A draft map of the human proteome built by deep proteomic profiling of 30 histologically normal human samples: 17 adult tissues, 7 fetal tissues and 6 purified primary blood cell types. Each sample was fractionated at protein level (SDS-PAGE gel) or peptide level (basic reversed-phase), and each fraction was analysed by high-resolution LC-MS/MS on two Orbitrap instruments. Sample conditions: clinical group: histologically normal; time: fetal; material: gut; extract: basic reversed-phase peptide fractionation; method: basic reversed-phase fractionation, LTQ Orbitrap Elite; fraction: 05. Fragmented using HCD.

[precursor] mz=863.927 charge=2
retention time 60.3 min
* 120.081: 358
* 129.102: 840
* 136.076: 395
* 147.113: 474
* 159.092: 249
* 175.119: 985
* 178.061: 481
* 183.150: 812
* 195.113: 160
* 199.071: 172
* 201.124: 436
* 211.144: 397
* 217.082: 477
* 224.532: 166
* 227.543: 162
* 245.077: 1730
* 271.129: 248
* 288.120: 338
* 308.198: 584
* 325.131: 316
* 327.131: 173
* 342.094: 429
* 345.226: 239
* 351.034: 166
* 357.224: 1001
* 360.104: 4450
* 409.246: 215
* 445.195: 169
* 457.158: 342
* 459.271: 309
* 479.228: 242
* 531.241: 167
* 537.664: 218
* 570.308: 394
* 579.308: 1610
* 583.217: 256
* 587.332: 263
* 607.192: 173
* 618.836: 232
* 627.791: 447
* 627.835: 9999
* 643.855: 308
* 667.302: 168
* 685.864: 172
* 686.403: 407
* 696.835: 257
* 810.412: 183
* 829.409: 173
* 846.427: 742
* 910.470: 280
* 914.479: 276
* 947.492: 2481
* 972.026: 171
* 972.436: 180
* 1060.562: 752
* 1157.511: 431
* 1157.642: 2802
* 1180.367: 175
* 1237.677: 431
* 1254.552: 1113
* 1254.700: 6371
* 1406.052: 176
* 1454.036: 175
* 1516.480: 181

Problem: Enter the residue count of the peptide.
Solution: A total of 15 residues.

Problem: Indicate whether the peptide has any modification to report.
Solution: Yes, it carries carbamidomethylation on C9.

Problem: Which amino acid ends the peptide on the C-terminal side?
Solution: The residue is arginine (R).

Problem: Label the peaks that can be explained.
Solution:
  175.119 y(1)
  345.226 y(3)
  459.271 y(4)
  587.332 y(5)
  686.403 y(6)
  846.427 y(7)
  1060.562 y(9)
  579.308 y(10)(2+)
  627.835 y(11)(2+)
  245.077 b(2)
  360.104 b(3)
  667.302 b(6)
  570.308 y(5)-17
  829.409 y(7)-17
  618.836 y(11)-18(2+)
  342.094 b(3)-18
  217.082 a(2)
  183.150 int IP-28
  195.113 int PP
  211.144 int IP
  308.198 int IPP
  409.246 int PPIT

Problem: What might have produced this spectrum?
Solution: DEDIPPITC[+57.0215]VQNGLR, 0.99

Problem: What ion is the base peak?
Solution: The identity of the m/z 627.835 peak is y(11)(2+): the last 11 residues (PPITCVQNGLR), charge 2+.

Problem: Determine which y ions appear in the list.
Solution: y1, y3, y4, y5, y6, y7, y9, y10 and y11.